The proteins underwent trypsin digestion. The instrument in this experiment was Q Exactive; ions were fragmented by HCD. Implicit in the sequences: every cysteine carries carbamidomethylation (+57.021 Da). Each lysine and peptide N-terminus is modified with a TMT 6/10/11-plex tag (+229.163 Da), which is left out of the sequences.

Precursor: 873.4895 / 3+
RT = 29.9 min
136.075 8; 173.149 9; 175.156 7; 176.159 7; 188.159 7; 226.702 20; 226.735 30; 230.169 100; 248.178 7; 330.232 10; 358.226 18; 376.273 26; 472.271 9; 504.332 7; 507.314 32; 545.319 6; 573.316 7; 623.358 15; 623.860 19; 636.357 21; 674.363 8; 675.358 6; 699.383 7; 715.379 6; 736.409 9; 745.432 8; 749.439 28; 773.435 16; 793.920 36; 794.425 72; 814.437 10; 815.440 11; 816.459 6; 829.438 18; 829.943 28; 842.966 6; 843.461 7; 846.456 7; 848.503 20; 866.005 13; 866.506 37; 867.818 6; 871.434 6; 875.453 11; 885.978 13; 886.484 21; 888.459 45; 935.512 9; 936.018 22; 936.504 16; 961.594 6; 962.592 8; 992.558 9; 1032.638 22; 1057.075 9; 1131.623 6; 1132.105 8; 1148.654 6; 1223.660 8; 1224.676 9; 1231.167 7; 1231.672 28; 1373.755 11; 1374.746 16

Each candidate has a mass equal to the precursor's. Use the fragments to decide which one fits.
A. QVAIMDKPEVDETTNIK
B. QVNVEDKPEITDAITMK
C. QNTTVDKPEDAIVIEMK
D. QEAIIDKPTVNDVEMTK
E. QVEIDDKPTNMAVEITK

C
b and y ions matched in the spectrum: 6 for A, 6 for B, 21 for C, 2 for D and 3 for E.

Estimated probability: 99%
Explained peaks: y(1) +K 376.273; y(2) +M 507.314; y(3) +E 636.357; y(4) +I 749.439; y(5) +V 848.503; y(6) +I 961.594; y(7) +A 1032.638; y(10) +PED 1373.755; y(11)²⁺ +K 866.005; b(1) +Q 358.226; b(2) +N 472.271; b(3) +T 573.316; b(4) +T 674.363; b(5) +V 773.435; b(6) +D 888.459; b(7)²⁺ +K 623.358; b(9)²⁺ +PE 736.409; b(10)²⁺ +D 793.920; b(11)²⁺ +A 829.438; b(12)²⁺ +I 885.978; b(13)²⁺ +V 935.512; b(6)-NH3 871.434; a(1) 330.232; a(3) 545.319; a(5) 745.432; parent-NH3³⁺ 867.818; int DKPE 699.383; whole tag 230.169; b(7)²⁺ isotope 623.860; b(4) isotope 675.358; b(11)²⁺ isotope 829.943; b(12)²⁺ isotope 886.484; y(10) isotope 1374.746